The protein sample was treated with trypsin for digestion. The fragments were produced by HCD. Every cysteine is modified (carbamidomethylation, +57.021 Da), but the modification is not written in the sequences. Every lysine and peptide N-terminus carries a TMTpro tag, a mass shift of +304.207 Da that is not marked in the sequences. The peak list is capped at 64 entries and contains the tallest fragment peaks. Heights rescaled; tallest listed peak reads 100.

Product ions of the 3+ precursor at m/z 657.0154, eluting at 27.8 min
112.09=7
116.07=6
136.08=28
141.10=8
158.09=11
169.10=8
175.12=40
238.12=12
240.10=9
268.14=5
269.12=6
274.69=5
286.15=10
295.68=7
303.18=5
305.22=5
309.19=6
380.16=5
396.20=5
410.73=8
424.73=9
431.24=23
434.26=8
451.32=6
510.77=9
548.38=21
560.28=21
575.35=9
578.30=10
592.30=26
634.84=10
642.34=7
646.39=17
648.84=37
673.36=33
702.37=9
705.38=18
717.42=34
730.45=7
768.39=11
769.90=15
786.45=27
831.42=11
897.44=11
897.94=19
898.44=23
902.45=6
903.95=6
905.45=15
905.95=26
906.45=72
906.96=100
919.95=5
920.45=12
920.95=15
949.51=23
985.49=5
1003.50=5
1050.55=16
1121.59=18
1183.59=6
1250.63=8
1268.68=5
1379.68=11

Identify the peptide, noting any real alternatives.
EREEATYLLEQQR
Certainty: near certain, 99%
Lower-ranked matches: none

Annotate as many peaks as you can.
y1+ (175.12); b8++ (648.84); y5+ (673.36); imm(Y) (136.08); y6+ (786.45); b7++ (592.30); y3+ (431.24); y7+ (949.51); y4+ (560.28); b9++ (705.38); y9+ (1121.59); y8+ (1050.55); b10++ (769.90); y11+ (1379.68); y1-NH3+ (158.09); b4-NH3+ (831.42); y12++ (768.39); y2-NH3+ (286.15); b4++ (424.73); b3-NH3+ (702.37); b6++ (510.77); y10+ (1250.63); b1+ (434.26); imm(R-NH3) (112.09); b2++ (295.68); b5-NH3+ (902.45); b7+ (1183.59); y2+ (303.18); b6-NH3+ (1003.50); whole tag (305.22)

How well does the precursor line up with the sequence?
Using the theoretical m/z of 657.0152, one obtains an error of +0.3 ppm.

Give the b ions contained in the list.
b1, b2, b4, b6, b7, b8, b9 and b10.

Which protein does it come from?
Kinesin-like protein KIF1A (KIF1A, Q12756), residues 652 to 664.